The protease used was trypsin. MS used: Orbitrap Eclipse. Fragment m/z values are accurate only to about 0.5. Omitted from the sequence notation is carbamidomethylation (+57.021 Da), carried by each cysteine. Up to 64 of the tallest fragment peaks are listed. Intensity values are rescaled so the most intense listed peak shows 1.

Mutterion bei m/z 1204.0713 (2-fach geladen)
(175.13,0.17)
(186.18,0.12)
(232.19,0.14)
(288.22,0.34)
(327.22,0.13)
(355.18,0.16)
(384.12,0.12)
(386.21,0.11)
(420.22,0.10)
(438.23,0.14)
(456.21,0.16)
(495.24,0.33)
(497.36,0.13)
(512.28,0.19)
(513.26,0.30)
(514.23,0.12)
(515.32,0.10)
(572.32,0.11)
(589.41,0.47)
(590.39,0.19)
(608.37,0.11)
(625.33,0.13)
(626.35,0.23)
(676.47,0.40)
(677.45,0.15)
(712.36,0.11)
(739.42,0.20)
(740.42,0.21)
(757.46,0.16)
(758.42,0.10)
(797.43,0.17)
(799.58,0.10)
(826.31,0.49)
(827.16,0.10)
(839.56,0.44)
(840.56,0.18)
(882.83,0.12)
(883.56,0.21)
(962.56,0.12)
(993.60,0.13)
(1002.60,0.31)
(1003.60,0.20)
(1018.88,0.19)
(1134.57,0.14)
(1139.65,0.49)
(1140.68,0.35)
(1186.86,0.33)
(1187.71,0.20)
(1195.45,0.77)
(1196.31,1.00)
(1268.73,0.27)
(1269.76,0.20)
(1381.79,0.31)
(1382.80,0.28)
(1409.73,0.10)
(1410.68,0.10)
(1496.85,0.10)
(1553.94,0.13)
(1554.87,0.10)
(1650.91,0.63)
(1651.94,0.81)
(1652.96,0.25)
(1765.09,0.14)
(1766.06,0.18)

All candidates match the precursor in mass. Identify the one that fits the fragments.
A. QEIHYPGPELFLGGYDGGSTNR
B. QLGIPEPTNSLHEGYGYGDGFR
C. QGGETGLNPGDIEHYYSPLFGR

Answer: C
Compare the matched b and y ions: 4 for A, 2 for B and 18 for C.

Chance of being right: 99%
Ion assignments: y1 (175.13) | y2 (232.19) | y5 (589.41) | y6 (676.47) | y7 (839.56) | y8 (1002.60) | y10 (1268.73) | y11 (1381.79) | y12 (1496.85) | y13 (1553.94) | y14 (1650.91) | y14(2+) (826.31) | y18(2+) (1018.88) | b2 (186.18) | b8 (757.46) | y5-NH3 (572.32) | b4-NH3 (355.18) | b5-NH3 (456.21) | b6-H2O (512.28) | b6-NH3 (513.26) | b7-H2O (625.33) | b7-NH3 (626.35) | b8-H2O (739.42) | b8-NH3 (740.42) | a10 (883.56) | y9 or b12 (1139.65) | parent-H2O(2+) (1195.45) | b6-NH3 M+1 (514.23) | y5 M+1 (590.39) | y6 M+1 (677.45) | b8 M+1 (758.42) | y7 M+1 (840.56) | y8 M+1 (1003.60) | y10 M+1 (1269.76) | y11 M+1 (1382.80) | y13 M+1 (1554.87)